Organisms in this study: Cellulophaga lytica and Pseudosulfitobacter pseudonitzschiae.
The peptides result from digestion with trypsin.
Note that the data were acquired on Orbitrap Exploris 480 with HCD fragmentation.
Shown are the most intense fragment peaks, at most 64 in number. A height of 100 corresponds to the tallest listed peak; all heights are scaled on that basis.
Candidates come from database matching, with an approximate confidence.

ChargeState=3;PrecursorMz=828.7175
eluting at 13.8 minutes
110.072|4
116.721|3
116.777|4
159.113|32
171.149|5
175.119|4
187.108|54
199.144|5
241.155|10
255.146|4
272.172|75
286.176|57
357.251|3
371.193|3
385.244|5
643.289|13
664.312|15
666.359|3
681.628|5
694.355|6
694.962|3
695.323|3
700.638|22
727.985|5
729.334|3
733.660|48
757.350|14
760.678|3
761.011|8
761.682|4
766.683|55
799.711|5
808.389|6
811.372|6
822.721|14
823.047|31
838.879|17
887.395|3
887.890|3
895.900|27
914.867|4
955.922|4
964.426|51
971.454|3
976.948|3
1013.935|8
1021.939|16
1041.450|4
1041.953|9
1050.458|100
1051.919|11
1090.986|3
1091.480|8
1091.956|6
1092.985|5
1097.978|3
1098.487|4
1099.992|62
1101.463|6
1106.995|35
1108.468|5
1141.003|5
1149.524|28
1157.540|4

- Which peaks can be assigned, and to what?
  {"y1 +R": 175.119, "y2 +P": 272.172, "y12(2+)": 664.312, "y14(2+) +GE": 757.350, "y15(2+) +Y": 838.879, "y16(2+) +N": 895.900, "y17(2+) +H": 964.426, "y18(2+) +D": 1021.939, "y19(2+) +G": 1050.458, "y20(2+) +V": 1099.992, "y20(3+)": 733.660, "y21(2+) +V": 1149.524, "y21(3+)": 766.683, "y22(3+) +V": 799.711, "b2 +SV": 187.108, "b3 +V": 286.176, "b4 +V": 385.244, "b7 +GDH": 694.355, "b8 +N": 808.389, "b9 +Y": 971.454, "b11 +GE": 1157.540, "b19(2+)": 976.948, "b21(2+) +ME": 1106.995, "y2-NH3": 255.146, "y16-NH3(2+)": 887.395, "y17-NH3(2+)": 955.922, "y19-H2O(2+)": 1041.450, "y19-NH3(2+)": 1041.953, "y20-H2O(2+)": 1090.986, "y20-NH3(2+)": 1091.480, "y21-NH3(2+)": 1141.003, "b21-H2O(2+)": 1097.978, "b21-NH3(2+)": 1098.487, "a2": 159.113, "a4": 357.251, "a7": 666.359, "parent-H2O(3+)": 822.721, "parent-NH3(3+)": 823.047, "internal-VV-CO": 171.149, "internal-VV": 199.144, "internal-VVGD": 371.193, "immonium H": 110.072, "y16-NH3(2+) M+1": 887.890}

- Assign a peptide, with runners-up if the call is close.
  SVVVGDHNYGEGSSREHAAMEPR 99%